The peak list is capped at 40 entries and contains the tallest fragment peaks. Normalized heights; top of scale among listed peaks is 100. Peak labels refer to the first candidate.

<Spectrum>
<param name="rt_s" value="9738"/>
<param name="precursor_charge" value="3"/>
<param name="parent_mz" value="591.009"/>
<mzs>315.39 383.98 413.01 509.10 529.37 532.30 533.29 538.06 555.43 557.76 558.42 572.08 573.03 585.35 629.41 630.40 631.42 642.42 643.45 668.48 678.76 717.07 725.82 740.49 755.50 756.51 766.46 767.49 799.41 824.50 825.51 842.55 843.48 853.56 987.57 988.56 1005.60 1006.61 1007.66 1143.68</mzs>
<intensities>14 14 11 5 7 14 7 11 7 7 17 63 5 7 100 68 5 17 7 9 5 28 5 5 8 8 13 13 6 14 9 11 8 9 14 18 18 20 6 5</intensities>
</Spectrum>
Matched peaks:
532.30  y4
629.41  y5
315.39  y5(2+)
766.46  y6
383.98  y6(2+)
509.10  y8(2+)
529.37  b3
642.42  b4
755.50  b5
842.55  b6
1005.60  b7
572.08  b8(2+)
824.50  b6-18
413.01  b6-18(2+)
987.57  b7-18
585.35  prec-18(3+)
643.45  b4 M+1
825.51  b6-18 M+1
Hits:
1. [TMT6plex]-ADLILSYHPPIFR, probability 0.99
Modified residues: a TMT 6/10/11-plex tag on the N-terminus
Intensity explained: 56%
Bonds covered: 7 of 12
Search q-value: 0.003
Taxon: Homo sapiens

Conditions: organism=Homo sapiens. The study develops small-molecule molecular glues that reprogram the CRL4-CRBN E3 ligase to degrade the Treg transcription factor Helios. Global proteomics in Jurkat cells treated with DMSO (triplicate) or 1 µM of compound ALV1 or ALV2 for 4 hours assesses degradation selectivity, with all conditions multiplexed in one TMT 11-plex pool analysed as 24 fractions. The sample: run type: fraction series; strain: Jurkat; material: cells; health: T-cell acute lymphoblastic leukemia cell line; time: 4 hours; tmt channels: vehicle (DMSO) x3, ALV1 1 µM, ALV2 1 µM; fraction: 9. Proteolysis: trypsin. Fragment spectra were generated by CID and measured on Orbitrap Fusion Lumos. The fragment scans are low resolution (about ±0.5 m/z).